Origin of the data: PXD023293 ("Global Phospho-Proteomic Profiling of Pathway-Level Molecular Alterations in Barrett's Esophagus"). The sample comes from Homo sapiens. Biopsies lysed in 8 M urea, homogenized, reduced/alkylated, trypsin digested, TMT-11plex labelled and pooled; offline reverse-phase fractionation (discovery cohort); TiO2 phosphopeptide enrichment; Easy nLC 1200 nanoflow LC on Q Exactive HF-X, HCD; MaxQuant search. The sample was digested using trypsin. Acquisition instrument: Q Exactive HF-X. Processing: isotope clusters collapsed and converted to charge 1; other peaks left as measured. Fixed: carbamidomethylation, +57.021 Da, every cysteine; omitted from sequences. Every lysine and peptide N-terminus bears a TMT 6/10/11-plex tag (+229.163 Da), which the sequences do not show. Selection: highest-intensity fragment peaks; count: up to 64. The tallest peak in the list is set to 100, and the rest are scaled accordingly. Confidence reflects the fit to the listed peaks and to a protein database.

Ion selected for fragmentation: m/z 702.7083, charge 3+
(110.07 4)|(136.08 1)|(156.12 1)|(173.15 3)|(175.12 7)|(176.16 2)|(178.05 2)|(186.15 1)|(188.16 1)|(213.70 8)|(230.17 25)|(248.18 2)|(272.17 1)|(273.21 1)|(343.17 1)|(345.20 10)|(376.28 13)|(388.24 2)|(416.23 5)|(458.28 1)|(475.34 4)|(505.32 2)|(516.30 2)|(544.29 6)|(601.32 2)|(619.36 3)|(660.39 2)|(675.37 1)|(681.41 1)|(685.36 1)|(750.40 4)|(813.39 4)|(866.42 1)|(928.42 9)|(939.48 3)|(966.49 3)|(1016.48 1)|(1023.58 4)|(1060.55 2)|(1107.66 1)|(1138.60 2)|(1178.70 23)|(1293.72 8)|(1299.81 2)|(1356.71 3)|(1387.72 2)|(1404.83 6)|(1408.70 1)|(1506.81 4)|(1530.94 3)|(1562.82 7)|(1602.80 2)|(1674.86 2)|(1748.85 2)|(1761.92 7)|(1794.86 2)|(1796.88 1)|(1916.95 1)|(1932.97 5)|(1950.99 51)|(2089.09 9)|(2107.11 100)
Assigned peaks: 376.28 [y1+ +K] | 505.32 [y2+ +E] | 619.36 [y3+ +N] | 750.40 [y4+ +M] | 1107.66 [y5+ +K] | 1178.70 [y6+ +A] | 1293.72 [y7+ +D] | 1562.82 [y10+ +GPD] | 1761.92 [y12+ +AQ] | 345.20 [b1+ +D] | 416.23 [b2+ +A] | 544.29 [b3+ +Q] | 601.32 [b4+ +G] | 813.39 [b6+ +PD] | 928.42 [b7+ +D] | 1356.71 [b9+ +AK] | 388.24 [a2+] | 516.30 [a3+] | 675.37 [DAKM internal] | 230.17 [cleaved tag]
Proposed sequence: DAQGPDDAKMNEK
ID confidence: 99%
PTMs: only the fixed ones; Elemental formula: C80[13C]12H151N20[15N]3O30S; Precursor error: -0.0 ppm; Bond coverage: 11 of 12; Taxon: Homo sapiens; Neutral mass: 2105.103 Da